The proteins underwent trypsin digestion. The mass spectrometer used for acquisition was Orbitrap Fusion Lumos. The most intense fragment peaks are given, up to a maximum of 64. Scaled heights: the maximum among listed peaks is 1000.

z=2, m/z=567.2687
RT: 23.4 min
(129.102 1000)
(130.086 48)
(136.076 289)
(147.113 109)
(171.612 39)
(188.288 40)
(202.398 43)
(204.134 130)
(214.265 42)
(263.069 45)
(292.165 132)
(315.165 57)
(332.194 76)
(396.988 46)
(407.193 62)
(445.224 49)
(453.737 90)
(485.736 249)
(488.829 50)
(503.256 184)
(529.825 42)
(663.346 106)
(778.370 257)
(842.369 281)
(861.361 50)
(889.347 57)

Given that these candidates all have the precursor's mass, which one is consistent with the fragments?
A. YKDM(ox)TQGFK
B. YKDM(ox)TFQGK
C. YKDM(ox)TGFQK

B

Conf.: secure, 99%
Peaks accounted for:
y(1)-H2O 129.102
imm Y 136.076
y(7) 842.369
y(7)-CH4SO 778.370
y(8) 2+ 485.736
b(2) 292.165
y(2) 204.134
y(1) 147.113
y(6)-CH4SO 663.346
y(8)-CH4SO 2+ 453.737
y(3) 332.194
b(3) 407.193
y(3)-NH3 315.165
y(1)-NH3 130.086
DM(ox) internal 263.069